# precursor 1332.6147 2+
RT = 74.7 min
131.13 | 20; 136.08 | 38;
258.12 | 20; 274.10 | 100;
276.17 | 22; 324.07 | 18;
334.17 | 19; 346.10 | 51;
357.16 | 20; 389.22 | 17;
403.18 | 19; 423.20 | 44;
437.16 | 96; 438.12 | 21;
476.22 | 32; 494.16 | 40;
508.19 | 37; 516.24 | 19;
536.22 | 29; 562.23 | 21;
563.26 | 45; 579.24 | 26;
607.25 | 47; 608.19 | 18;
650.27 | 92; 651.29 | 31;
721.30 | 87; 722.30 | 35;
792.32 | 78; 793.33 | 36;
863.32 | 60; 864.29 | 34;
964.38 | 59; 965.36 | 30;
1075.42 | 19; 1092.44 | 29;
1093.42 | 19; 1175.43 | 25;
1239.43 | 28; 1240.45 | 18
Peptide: LC[+57.0215]YVALDFEQE[+57.0215]M[+15.9949]QTAAASSSLEK 45%; alternatively LC[+57.0215]YVALDFE[+57.0215]QEM[+15.9949]QTAAASSSLEK 20%; alternatively LC[+57.0215]YVALD[+57.0215]FEQEM[+15.9949]QTAAASSSLEK 5%
Too few site-determining ions to place the modification firmly.
Precursor neutral mass: 2663.215 Da
Fragment ions, assuming the first:
| m/z | ion |
|---|---|
| 276.17 | y2 +EK |
| 389.22 | y3 +L |
| 476.22 | y4 +S |
| 563.26 | y5 +S |
| 650.27 | y6 +S |
| 721.30 | y7 +A |
| 792.32 | y8 +A |
| 863.32 | y9 +A |
| 1092.44 | y11 +QT |
| 274.10 | b2 +LC[+57.0215] |
| 437.16 | b3 +Y |
| 536.22 | b4 +V |
| 607.25 | b5 +A |
| 258.12 | y2-H2O |
| 1075.42 | y11-NH3 |
| 508.19 | a4 |
| 579.24 | a5 |
| 964.38 | y10 or b8-H2O |
| 1239.43 | b10 or y12 |
| 136.08 | Imm-Y |
| 438.12 | b3 iso1 |
| 608.19 | b5 iso1 |
| 651.29 | y6 iso1 |
| 722.30 | y7 iso1 |
| 793.33 | y8 iso1 |
| 864.29 | y9 iso1 |

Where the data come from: organism=Exaiptasia diaphana. Sample details: material: host tissue fraction (symbionts removed). The protein sample was treated with trypsin for digestion. Acquisition details: instrument Orbitrap Fusion Lumos, fragmentation HCD. Expect fragment mass errors of up to 0.5 m/z.